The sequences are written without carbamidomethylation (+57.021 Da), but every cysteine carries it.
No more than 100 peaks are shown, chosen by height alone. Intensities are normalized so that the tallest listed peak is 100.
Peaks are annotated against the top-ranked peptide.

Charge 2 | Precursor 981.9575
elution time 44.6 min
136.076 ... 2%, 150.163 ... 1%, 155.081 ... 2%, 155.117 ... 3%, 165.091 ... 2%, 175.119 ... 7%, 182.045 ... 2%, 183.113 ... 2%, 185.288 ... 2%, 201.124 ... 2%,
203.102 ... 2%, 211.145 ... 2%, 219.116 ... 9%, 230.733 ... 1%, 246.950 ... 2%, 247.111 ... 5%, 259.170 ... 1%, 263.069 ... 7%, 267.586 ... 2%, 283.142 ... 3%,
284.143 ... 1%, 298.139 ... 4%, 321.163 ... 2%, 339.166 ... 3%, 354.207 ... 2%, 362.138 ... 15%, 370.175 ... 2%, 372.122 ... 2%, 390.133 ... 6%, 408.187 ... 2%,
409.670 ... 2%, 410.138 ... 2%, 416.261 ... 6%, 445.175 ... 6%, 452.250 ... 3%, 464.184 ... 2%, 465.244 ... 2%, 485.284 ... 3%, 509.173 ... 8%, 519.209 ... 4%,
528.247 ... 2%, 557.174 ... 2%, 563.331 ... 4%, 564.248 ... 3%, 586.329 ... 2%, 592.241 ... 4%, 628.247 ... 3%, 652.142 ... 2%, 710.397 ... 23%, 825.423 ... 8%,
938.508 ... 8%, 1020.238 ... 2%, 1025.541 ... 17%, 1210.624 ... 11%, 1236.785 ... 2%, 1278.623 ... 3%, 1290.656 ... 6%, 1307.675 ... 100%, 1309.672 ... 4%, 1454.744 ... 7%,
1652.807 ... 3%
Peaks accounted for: 175.119 = y1 +R, 416.261 = y4 +GAL, 563.331 = y5 +F, 710.397 = y6 +F, 825.423 = y7 +D, 938.508 = y8 +I, 1025.541 = y9 +S, 1210.624 = y11 +GQ, 1307.675 = y12 +P, 1454.744 = y13 +F, 247.111 = b2 +M[+15.9949]V, 362.138 = b3 +D, 509.173 = b4 +M[+15.9949], 1290.656 = y12-NH3, 1652.807 = y15-CH4SO, 183.113 = b2-CH4SO, 298.139 = b3-CH4SO, 445.175 = b4-CH4SO, 592.241 = b5-CH4SO, 219.116 = a2, 155.081 = int. PG, 201.124 = int. SI, 263.069 = int. DM[+15.9949], 283.142 = int. PGQ, 370.175 = int. PGQS, 410.138 = int. DM[+15.9949]F, 284.143 = int. PGQ M+1
Match: M[+15.9949]VDM[+15.9949]FPGQSIDFFGALR - very high, 99%
Chemical formula: C88H131N21O26S2
Calculated monoisotopic mass: 1961.9016 Da
Precursor mass error: -0.6 ppm
Matched intensity: 77%
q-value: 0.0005

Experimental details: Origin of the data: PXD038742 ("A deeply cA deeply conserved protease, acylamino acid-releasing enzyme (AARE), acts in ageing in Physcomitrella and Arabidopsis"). Recorded for this sample: organism: Physcomitrella patens. Digestion was done with trypsin. The peptides were measured on Q Exactive.